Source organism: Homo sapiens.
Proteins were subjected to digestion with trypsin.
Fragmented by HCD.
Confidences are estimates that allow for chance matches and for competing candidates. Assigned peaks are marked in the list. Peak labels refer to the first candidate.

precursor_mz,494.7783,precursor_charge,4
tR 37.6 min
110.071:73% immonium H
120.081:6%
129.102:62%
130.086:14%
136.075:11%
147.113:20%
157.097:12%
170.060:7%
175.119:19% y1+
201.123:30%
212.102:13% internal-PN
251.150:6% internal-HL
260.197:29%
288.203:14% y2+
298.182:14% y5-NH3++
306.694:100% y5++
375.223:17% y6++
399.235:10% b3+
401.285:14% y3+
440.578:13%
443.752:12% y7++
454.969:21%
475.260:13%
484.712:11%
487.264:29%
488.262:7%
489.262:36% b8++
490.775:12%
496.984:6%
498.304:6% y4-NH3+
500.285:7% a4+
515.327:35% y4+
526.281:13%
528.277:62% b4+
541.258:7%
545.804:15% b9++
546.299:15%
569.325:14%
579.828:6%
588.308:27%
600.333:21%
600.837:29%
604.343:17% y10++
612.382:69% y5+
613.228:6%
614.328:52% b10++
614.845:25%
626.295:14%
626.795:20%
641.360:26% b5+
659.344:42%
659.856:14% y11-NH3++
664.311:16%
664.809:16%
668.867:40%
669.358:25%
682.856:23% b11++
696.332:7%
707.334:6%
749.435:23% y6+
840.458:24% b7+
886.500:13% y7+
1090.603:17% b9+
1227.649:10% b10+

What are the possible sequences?
REIEIQAHLHHPNILR - 99%

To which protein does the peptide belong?
Aurora kinase B (AURKB, Q96GD4), residues 124 to 139.

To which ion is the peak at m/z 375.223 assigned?
The m/z 375.223 peak is y6++, meaning the last 6 residues (HPNILR), charge 2+.

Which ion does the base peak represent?
The peak at m/z 306.694 is the ion y5++, which here means the last 5 residues (PNILR), charge 2+.

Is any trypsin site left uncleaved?
1 missed, following R1.